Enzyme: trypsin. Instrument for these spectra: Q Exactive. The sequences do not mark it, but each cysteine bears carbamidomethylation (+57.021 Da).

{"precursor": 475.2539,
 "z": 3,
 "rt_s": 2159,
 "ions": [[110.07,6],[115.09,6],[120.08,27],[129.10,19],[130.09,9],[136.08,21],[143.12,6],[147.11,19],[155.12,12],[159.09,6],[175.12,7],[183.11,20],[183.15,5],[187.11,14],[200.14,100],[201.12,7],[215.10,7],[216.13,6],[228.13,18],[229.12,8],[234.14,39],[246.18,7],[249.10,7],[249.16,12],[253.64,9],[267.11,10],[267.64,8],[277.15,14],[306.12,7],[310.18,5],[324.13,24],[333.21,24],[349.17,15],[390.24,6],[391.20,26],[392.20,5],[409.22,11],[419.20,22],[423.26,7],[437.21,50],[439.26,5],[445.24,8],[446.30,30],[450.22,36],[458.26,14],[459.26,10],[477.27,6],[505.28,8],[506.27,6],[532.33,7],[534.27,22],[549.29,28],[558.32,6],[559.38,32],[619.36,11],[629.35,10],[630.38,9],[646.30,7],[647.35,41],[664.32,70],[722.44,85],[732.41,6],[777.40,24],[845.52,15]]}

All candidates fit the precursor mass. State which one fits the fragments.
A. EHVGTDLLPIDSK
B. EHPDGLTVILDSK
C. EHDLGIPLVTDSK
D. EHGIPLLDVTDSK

Answer: D, EHGIPLLDVTDSK. Matched b and y ions by option: 4 for A, 4 for B, 6 for C and 13 for D.

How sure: 0.99
Matched peaks: y6 (664.32); b4 (437.21); b6 (647.35); y2 (234.14); y4 (450.22); y5 (549.29); y7 (777.40); b3 (324.13); b5 (534.27); b4-H2O (419.20); internal VT-H2O (183.11); y1 (147.11); y1-H2O (129.10); y3 (349.17); internal DV-CO (187.11); a4 (409.22); a6 (619.36); b2 (267.11); y1-NH3 (130.09); internal LD (229.12); b5²⁺ (267.64); y6-H2O (646.30); b2-H2O (249.10); internal VT (201.12); b3-H2O (306.12); internal DV (215.10); a5 (506.27); H immonium (110.07); y2-H2O (216.13)